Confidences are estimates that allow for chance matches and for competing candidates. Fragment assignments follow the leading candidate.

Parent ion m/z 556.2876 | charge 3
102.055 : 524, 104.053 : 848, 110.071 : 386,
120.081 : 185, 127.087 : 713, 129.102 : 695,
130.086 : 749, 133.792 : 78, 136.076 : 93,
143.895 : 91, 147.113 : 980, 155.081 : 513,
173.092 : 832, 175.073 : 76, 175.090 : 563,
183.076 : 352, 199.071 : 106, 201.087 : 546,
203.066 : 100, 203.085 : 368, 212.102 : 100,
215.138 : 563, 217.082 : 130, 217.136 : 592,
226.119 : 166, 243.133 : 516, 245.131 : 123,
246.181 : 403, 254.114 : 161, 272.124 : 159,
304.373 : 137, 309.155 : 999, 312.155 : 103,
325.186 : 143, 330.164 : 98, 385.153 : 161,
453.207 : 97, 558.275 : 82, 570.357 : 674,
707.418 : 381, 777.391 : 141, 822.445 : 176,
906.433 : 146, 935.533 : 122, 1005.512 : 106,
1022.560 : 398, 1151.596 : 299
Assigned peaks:
* 147.113 = y1 +K
* 246.181 = y2 +V
* 570.357 = y5 +PNI
* 707.418 = y6 +H
* 822.445 = y7 +D
* 935.533 = y8 +L
* 1022.560 = y9 +S
* 1151.596 = y10 +E
* 201.087 = b2 +EA
* 272.124 = b3 +A
* 129.102 = y1-H2O
* 130.086 = y1-NH3
* 183.076 = b2-H2O
* 254.114 = b3-H2O
* 385.153 = b4-H2O
* 102.055 = a1
* 173.092 = a2
* 175.090 = AM-CO internal
* 199.071 = ES-H2O internal
* 203.085 = AM internal
* 212.102 = PN internal
* 215.138 = LE-CO internal
* 217.082 = ES internal
* 217.136 = ML-CO internal
* 243.133 = LE internal
* 245.131 = ML internal
* 312.155 = LES-H2O internal
* 325.186 = PNI internal
* 330.164 = LES internal
* 453.207 = SLDH internal
* 104.053 = immonium M
* 110.071 = immonium H
Peptide call: EAAMLESLDHPNIVK
Conf.: 0.99
Modified residues: none | Theoretical neutral mass: 1665.8396 Da | Precursor error: +0.8 ppm | Cleavages seen: 10 of 14 | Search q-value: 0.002 | Neutral mass: 1665.841 Da | Order taken from the database: E1-A2, M4-L5, P11-I13

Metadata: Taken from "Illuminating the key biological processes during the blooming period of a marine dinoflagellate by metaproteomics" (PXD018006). Origin (species): Prorocentrum donghaiense. Conditions of this sample: material: cells (field phytoplankton); setting: coastal sea, dinoflagellate bloom area; extract: tryptic peptides, high-pH reversed-phase fraction. Peptides were produced with trypsin as the protease. Setup: Q Exactive HF, HCD.